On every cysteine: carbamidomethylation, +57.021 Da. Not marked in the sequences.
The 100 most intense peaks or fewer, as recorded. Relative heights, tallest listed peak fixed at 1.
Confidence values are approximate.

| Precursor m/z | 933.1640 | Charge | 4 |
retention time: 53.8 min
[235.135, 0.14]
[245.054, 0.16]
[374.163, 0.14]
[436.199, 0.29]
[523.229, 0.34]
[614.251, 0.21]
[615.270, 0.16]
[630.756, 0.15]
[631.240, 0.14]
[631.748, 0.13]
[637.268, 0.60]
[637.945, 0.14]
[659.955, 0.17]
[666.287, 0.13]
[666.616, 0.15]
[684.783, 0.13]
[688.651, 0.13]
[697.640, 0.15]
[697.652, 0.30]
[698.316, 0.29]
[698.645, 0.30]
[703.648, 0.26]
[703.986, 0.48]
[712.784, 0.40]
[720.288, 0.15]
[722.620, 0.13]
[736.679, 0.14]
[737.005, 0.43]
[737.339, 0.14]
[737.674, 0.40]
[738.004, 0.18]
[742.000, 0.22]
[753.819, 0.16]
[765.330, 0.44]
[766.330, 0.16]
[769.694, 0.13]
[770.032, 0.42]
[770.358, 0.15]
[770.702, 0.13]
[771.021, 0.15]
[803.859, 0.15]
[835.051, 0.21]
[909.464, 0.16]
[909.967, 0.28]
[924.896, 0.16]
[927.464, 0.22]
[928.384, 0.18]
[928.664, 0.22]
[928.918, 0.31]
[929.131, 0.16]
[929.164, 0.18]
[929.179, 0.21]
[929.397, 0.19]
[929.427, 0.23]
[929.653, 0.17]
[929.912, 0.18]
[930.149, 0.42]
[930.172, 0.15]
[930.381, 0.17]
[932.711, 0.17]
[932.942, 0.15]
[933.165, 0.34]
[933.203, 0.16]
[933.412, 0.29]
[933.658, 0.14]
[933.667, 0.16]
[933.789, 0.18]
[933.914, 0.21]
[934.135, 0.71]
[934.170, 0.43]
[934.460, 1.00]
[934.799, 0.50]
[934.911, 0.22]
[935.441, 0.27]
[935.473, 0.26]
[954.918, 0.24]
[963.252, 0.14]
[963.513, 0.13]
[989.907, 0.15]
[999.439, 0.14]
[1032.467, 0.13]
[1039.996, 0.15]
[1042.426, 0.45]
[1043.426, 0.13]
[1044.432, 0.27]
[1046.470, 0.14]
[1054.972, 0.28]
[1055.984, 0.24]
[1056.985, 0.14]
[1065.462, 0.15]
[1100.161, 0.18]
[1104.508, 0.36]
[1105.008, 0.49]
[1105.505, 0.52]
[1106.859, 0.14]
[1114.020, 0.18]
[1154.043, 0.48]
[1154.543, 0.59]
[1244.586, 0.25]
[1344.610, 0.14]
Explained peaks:
374.163	y6-H2O++
436.199	y3
523.229	y4
630.756	y9++
637.268	y5
666.287	b11-H2O++
703.648	b20+++
703.986	b20+++ isotope
736.679	b21+++
765.330	y6
766.330	y6 isotope
769.694	b22+++
928.384	y7
928.664	p-H2O++++
928.918	p-NH3++++
929.164	p-NH3++++ isotope
933.165	p++++
933.412	p++++ isotope
933.658	p++++ 2nd isotope
933.667	p++++ 2nd isotope
933.914	p++++ 3rd isotope
954.918	b18++
1042.426	y8
1043.426	y8 isotope
1054.972	b20++
1104.508	b21++
1105.008	b21++ isotope
1105.505	b21++ 2nd isotope
1154.043	b22++
1154.543	b22++ isotope
1344.610	b24++
Plausible peptides:
  MYFLTAHHCGMGTASTAASIVVYW[Dioxidation]NYQNSTCR (prob. 40%)
Neutral mass: 3728.627 Da

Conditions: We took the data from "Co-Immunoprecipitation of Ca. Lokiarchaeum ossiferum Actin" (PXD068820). Taxon: Candidatus Lokiarchaeum ossiferum. Experimental condition: material: formaldehyde-crosslinked cell lysate; treatment: anti-Lokiactin antibody pull-down; extract: immunoprecipitation, on-bead digest. The protein sample was treated with trypsin for digestion. Mass spectrometer: timsTOF HT.